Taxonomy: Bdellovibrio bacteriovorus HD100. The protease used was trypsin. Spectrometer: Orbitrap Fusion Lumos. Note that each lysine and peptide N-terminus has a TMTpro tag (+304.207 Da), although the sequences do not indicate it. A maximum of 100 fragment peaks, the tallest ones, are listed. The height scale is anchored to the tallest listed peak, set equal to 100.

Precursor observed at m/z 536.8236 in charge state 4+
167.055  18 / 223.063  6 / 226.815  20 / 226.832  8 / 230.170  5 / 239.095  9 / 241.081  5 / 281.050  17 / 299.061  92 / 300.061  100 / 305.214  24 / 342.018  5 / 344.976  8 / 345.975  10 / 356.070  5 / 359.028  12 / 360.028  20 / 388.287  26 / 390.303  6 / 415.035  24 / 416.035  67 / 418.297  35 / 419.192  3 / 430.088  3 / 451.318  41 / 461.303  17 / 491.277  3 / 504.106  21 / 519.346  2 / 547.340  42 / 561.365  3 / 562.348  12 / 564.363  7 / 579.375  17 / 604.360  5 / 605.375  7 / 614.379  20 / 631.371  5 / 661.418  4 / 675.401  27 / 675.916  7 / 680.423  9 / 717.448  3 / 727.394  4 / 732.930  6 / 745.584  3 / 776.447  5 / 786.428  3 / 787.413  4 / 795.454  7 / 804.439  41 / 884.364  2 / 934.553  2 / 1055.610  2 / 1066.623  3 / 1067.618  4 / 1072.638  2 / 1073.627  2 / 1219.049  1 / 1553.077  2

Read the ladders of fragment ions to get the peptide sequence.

The uncharged mass of the precursor at m/z 536.8236 (4+) is 2143.265 Da.

Here is the y series, read from the C-terminus and starting from water plus a proton (19.018):
y1 451.318: +432.300 = K(+304.21)
y2 579.375: +128.057 = Q
y3 680.423: +101.048 = T
y4 795.454: +115.031 = D
Going from the last y ion to the whole peptide (MH+): 1348.82 = a stretch of undetermined residues

b series, read from the N-terminus, beginning at a proton (1.007):
b1 418.297: +417.290 = L/I with the terminal +304.21
b2 547.340: +129.043 = E
b3 675.401: +128.061 = Q
b4 804.439: +129.038 = E

The complement of y 795.454 lies 545.39 from b 804.439: maybe K(+304.21) + L/I; order not shown

Reading, N- to C-terminus: LEQE[545.39]DTQK (unresolved stretches are given as masses). Mass does not tell L from I, so L stands for either.

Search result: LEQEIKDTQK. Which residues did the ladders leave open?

IK[+304.2071] weighs 545.386, for the gap of 545.39.
Total: 2143.267 Da calculated, 2143.265 Da from the precursor.

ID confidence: almost certain
Fragment ions:
- whole tag, 305.214
- a1, 390.303
- b1, 418.297
- y1, 451.318
- a2, 519.346
- b2, 547.340
- y2-H2O, 561.365
- y2-NH3, 562.348
- y2, 579.375
- y5-H2O^2, 605.375
- y5^2, 614.379
- int. IKD, 661.418
- b3, 675.401
- y3, 680.423
- b7^2, 732.930
- a4, 776.447
- b4-H2O, 786.428
- b4-NH3, 787.413
- y4, 795.454
- b4, 804.439
- precursor^2, 1072.638